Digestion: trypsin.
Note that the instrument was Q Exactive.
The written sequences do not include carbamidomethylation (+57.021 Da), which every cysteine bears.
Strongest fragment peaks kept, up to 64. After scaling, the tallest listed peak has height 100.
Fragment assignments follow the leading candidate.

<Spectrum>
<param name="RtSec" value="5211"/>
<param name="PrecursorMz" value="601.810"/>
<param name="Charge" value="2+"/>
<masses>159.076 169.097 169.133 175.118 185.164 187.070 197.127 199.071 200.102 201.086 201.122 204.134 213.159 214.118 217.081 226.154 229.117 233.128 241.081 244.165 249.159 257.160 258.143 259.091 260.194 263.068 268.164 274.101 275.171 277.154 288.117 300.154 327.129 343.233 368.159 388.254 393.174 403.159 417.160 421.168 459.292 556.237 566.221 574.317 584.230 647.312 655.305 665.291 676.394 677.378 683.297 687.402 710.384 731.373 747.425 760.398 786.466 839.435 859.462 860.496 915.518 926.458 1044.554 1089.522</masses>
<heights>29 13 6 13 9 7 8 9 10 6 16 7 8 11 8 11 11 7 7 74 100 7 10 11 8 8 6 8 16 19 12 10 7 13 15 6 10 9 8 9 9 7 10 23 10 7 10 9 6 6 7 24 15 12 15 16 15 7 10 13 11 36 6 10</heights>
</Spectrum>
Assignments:
159.076 → b(2)
257.160 → y(2)-18
258.143 → y(2)-17
275.171 → y(2)
288.117 → b(3)
388.254 → y(3)
417.160 → b(4)
459.292 → y(4)
574.317 → y(5)
687.402 → y(6)
786.466 → y(7)
915.518 → y(8)
1044.554 → y(9)
Sequence: SAEEVIDALQK
Assignment confidence: fairly high, 90%
PTMs: none
Neutral mass: 1201.605 Da